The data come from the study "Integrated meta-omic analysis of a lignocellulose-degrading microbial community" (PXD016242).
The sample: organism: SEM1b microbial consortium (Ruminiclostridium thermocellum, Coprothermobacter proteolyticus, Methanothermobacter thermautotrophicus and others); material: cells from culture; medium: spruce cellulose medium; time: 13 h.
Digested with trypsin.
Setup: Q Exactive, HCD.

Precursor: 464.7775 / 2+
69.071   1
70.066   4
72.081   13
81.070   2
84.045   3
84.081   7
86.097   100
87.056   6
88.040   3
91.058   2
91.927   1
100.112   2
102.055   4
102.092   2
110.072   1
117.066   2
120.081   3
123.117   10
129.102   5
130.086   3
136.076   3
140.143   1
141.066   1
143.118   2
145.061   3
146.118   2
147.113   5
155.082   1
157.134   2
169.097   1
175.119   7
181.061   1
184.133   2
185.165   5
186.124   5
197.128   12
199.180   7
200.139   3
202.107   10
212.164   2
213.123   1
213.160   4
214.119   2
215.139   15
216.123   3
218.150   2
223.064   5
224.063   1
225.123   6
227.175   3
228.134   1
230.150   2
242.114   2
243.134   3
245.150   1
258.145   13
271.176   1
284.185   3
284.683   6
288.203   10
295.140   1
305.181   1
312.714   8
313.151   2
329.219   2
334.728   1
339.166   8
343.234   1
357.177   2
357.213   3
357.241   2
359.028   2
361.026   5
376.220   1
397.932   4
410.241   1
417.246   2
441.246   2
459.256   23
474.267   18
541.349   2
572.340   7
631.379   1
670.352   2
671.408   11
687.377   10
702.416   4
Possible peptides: {"SGIVLPGSAK": 0.99}
Modified residues: none; Chemical formula: C41H73N11O13; Cleavages seen: 7 of 9; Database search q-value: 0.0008
Interpreted peaks: 70.07 imm P, 72.08 imm V, 84.08 imm K-NH3, 86.10 imm L/I, 117.07 a2, 129.10 y1-H2O, 130.09 y1-NH3, 145.06 b2, 147.11 y1, 155.08 internal-PG, 185.17 internal-IV-CO, 200.14 y2-H2O, 213.16 internal-IV, 218.15 y2, 230.15 a3, 242.11 internal-PGS, 258.15 b3, 305.18 y3, 313.15 internal-PGSA, 329.22 a4, 357.21 b4, 441.25 y5-H2O, 459.26 y5, 572.34 y6, 671.41 y7